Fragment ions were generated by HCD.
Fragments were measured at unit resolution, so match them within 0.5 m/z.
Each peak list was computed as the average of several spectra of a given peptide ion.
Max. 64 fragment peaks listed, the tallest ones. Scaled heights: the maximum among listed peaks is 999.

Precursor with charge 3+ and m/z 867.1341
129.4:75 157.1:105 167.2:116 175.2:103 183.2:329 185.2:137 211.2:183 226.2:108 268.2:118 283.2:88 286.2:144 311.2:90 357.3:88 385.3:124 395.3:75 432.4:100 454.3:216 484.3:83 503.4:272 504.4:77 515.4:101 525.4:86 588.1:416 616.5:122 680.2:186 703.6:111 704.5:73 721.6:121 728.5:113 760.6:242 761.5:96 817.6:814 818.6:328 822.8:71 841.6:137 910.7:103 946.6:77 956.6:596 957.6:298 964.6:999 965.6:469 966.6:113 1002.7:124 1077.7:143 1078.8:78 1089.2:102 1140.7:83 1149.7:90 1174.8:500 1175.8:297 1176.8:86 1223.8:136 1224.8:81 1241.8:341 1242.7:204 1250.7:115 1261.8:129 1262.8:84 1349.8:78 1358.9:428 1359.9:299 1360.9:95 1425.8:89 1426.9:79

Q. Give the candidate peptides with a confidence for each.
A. KGFVAPQLDPSTPSPIFGGSTGGLLR
Assignment confidence: high

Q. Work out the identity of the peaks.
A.
- 157.1: y1-H2O
- 167.2: b3(2+)
- 175.2: y1
- 432.4: b4
- 503.4: b5
- 504.4: b5 13C
- 515.4: y5
- 588.1: y12(2+)
- 616.5: y6
- 680.2: y14(2+)
- 703.6: y7
- 721.6: y15-H2O(2+)
- 728.5: b7
- 760.6: y8
- 761.5: y8 13C
- 817.6: y9
- 822.8: y17(2+)
- 841.6: b8
- 946.6: y10-H2O
- 956.6: b9
- 957.6: b9 13C
- 964.6: y10
- 965.6: y10 13C
- 1077.7: y11
- 1078.8: y11 13C
- 1140.7: b11
- 1174.8: y12
- 1175.8: y12 13C
- 1223.8: b12-H2O
- 1224.8: b12-H2O 13C
- 1241.8: b12
- 1242.7: b12 13C
- 1261.8: y13
- 1262.8: y13 13C
- 1358.9: y14
- 1359.9: y14 13C
- 1425.8: b14
- 1426.9: b14 13C

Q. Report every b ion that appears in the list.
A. b3, b4, b5, b7, b8, b9, b11, b12 and b14.

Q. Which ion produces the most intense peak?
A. The peak at m/z 964.6 is the ion y10, which here means the last 10 residues (FGGSTGGLLR), charge 1+.

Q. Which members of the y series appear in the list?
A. y1, y5, y6, y7, y8, y9, y10, y11, y12, y13, y14 and y17.

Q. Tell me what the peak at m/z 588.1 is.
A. Peak at m/z 588.1, assigned y12(2+): the last 12 residues (PIFGGSTGGLLR), charge 2+.